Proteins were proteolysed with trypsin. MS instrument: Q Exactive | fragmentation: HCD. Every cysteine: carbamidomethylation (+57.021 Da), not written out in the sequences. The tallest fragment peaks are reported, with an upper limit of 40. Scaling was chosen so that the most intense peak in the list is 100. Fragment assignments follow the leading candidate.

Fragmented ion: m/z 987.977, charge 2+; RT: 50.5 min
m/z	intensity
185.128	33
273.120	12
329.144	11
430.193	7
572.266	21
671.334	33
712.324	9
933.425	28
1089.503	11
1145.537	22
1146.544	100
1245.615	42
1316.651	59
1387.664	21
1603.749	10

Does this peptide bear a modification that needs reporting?
Yes: a heavy SILAC label on R21.

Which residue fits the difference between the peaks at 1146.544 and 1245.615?
Gap of 99.071 observed, consistent with residue mass 99.068 for valine (V).

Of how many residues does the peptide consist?
It has 21 residues.

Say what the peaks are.
185.128 -> y1 +R(+10) | 572.266 -> y5 | 671.334 -> y6 +V | 933.425 -> y8 +FD | 1089.503 -> y10 +GV | 1146.544 -> y11 +G | 1245.615 -> y12 +V | 1316.651 -> y13 +A | 1387.664 -> y14 +A | 1603.749 -> y16 +DT | 273.120 -> b4 | 712.324 -> b9-H2O | 329.144 -> internal GGVD

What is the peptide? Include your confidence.
GTGGVDTAAVGGVFDVSNADR(+10)
Probability: 99%